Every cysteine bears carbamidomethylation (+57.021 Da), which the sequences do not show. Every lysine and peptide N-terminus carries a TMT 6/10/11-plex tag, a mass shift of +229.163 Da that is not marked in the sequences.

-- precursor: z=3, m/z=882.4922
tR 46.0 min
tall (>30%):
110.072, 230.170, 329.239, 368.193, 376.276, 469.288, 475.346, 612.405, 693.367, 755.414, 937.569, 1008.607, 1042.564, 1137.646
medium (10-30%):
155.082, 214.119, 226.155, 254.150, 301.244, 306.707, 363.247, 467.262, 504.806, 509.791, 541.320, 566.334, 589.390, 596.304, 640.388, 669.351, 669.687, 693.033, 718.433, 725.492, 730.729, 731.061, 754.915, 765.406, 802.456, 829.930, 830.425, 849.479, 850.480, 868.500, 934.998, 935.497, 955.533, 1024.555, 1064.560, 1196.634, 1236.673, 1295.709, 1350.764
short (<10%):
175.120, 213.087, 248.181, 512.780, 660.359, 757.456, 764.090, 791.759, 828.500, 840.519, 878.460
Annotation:
- 376.276: y1
- 475.346: y2
- 612.405: y3
- 306.707: y3++
- 725.492: y4
- 363.247: y4++
- 840.519: y5
- 937.569: y6
- 469.288: y6++
- 1008.607: y7
- 504.806: y7++
- 1137.646: y8
- 1350.764: y10
- 802.456: y13++
- 329.239: b1
- 541.320: b3
- 640.388: b4
- 755.414: b5
- 868.500: b6
- 955.533: b7
- 1042.564: b8
- 1196.634: b10
- 1295.709: b11
- 1024.555: b8-H2O
- 301.244: a1
- 155.082: int. PG
- 213.087: int. PD
- 214.119: int. VN
- 254.150: int. PGV
- 368.193: int. PGVN
- 467.262: int. PGVNV
- 596.304: int. PGVNVE
- 110.072: imm(H)
- 230.170: whole tag
Plausible peptides:
  VPDVDISSPGVNVEAPDIHVK, 0.99
PTMs: only the fixed ones
Theoretical neutral mass: 2644.4478 Da
Error: +2.6 ppm
Bonds covered: 17 of 20
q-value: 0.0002
Source protein: AHNAK nucleoprotein (Ahnak, A0ABK0LFP9)
Location: 4921-4941
Organism: Rattus norvegicus
Neutral mass: 2644.455 Da
Residues whose order the peaks leave open: P2-D3, P9-G10, N12-V13

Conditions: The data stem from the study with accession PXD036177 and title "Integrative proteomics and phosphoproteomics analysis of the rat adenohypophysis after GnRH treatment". Sample organism: Rattus norvegicus. The sample: material: adenohypophysis; multiplexed conditions: negative control and GnRH (gonadorelin) treated. The protein sample was treated with trypsin for digestion. The spectra come from Q Exactive HF, and fragmentation was by HCD.